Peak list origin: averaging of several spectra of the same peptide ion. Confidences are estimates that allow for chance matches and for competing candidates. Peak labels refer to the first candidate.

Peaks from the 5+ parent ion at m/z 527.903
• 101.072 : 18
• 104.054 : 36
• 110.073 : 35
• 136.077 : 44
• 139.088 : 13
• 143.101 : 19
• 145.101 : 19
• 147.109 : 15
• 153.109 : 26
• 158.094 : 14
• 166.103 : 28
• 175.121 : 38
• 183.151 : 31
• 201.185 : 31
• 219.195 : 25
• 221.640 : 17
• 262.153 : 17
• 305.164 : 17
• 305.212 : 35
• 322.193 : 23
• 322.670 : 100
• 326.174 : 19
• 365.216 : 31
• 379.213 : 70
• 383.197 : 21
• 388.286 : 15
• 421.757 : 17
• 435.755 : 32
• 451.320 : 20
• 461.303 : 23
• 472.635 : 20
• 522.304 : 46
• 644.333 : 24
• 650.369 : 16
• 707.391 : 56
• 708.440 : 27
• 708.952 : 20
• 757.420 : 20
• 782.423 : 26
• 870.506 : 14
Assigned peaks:
175.121,y1+
322.193,y2+
522.304,y4+
650.369,y6+
707.391,y7+
221.640,b1++
644.333,b3+
322.670,b3++
757.420,b4+
379.213,b4++
870.506,b5+
435.755,b5++
708.440,b7++
472.635,b7+++
158.094,y1-NH3+
305.164,y2-NH3+
326.174,int. PLD
383.197,int. PLDG
104.054,M immonium
110.073,H immonium
305.212,intact tag
708.952,b7++ iso1
Peptide: (+304.21)-HSDIILK(+304.21)PLDGMGGASIFR
ID confidence: secure
Next best: n/a
Molecular formula: C104[13C]14H195N31[15N]2O32S
Share of listed intensity explained: 63%
Bonds covered: 10 of 18
From protein: Glutathione synthetase (gshB, P04425)
Taxon: Escherichia coli

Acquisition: The specimen is from Escherichia coli. Spectra were acquired by HCD fragmentation.